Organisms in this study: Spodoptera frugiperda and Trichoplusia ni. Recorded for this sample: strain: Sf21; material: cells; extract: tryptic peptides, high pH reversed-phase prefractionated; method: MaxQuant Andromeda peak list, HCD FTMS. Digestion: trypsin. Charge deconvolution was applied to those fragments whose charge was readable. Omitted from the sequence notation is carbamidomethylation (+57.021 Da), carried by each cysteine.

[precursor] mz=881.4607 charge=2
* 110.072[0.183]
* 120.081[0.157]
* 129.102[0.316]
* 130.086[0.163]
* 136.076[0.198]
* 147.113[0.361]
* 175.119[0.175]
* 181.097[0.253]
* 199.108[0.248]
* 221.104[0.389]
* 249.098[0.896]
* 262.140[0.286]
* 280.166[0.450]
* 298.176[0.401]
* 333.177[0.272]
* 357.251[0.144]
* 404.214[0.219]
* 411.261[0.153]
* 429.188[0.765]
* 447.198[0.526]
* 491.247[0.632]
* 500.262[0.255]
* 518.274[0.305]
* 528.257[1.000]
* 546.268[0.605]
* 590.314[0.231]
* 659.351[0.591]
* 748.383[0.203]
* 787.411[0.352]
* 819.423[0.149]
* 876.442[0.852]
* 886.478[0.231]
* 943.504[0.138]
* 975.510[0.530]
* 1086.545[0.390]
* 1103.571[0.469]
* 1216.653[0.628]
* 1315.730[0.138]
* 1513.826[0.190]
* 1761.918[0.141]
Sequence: [-17.0265]-QHPTVIQVGASAVSAADK - secure
Calculated monoisotopic mass: 1760.9057 Da
Error: +0.6 ppm
Annotated peaks: 110.07 H immonium, 129.10 y1-H2O, 130.09 y1-NH3, 147.11 y1, 181.10 PT-H2O internal, 199.11 PT internal, 221.10 a2, 249.10 b2, 262.14 y2, 280.17 PTV-H2O internal, 298.18 PTV internal, 333.18 y3, 404.21 y4, 411.26 PTVI internal, 429.19 b4-H2O, 447.20 b4, 491.25 y5, 518.27 a5, 528.26 b5-H2O, 546.27 b5, 590.31 y6, 659.35 b6, 748.38 y8, 787.41 b7, 819.42 y9, 876.44 y10, 886.48 b8, 943.50 b9, 975.51 y11, 1086.55 y12-NH3, 1103.57 y12, 1216.65 y13, 1315.73 y14, 1513.83 y16, 1761.92 parent